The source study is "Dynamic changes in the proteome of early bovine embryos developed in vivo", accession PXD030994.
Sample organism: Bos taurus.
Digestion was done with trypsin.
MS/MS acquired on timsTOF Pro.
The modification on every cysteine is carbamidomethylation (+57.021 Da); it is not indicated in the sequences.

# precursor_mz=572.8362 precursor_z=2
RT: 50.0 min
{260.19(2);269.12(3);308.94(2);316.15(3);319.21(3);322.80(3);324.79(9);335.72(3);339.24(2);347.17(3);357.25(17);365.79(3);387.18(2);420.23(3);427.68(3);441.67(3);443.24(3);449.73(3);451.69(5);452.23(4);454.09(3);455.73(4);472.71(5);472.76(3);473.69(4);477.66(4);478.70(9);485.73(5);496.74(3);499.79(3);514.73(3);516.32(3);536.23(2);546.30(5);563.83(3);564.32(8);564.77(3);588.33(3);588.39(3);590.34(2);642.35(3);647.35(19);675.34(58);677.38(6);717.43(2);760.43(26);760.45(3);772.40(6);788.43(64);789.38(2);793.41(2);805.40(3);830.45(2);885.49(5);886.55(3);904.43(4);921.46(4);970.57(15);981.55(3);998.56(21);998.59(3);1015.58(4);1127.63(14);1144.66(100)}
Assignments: 260.19 is y2 | 339.24 is y3-H2O | 357.25 is y3 | 443.24 is b7++ | 499.79 is b8++ | 546.30 is b4 | 563.83 is precursor-H2O++ | 564.32 is precursor-NH3++ | 647.35 is a5 | 675.34 is b5 | 760.43 is a6 | 788.43 is b6 | 970.57 is a8 | 998.56 is b8 | 1144.66 is precursor
ID: LERFEIPIK
Confidence: 99%
Modifications: none
Chemical formula: C54H89N13O14
Protein match: long-chain-fatty-acid--CoA ligase (ACSL4, F1MBW3)
Location: 664-672
Precursor neutral mass: 1143.658 Da
Order taken from the database: L1-F4